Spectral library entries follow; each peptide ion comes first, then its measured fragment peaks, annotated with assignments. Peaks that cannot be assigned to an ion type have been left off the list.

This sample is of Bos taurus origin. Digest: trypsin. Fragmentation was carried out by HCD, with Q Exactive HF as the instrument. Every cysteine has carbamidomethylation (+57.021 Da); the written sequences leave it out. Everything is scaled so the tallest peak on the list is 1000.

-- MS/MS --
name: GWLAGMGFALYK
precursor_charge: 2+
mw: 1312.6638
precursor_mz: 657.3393
* 147.113,88 <y1>
* 157.133,57 <internal LA-CO>
* 159.092,42 <imm W>
* 185.129,62 <internal LA>
* 216.113,312 <a2>
* 244.108,1000 <b2>
* 310.177,100 <y2>
* 357.191,226 <b3>
* 423.263,56 <y3>
* 428.231,51 <b4>
* 494.295,57 <y4>
* 641.360,49 <y5>
* 698.385,128 <y6>
* 829.433,54 <y7>
* 886.453,297 <y8>
* 957.482,358 <y9>
* 1070.564,161 <y10>
ID confidence: 99%

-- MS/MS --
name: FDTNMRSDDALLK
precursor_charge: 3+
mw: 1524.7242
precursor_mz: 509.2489
* 147.113,1000 <y1>
* 235.108,757 <a2>
* 242.186,116 <y2-H2O>
* 260.197,671 <y2>
* 263.102,504 <b2>
* 373.279,87 <y3>
* 444.317,291 <y4>
* 581.801,91 <y10^2+>
* 632.321,168 <y11^2+>
* 680.833,73 <y12-H2O^2+>
* 689.833,225 <y12^2+>
ID confidence: 99%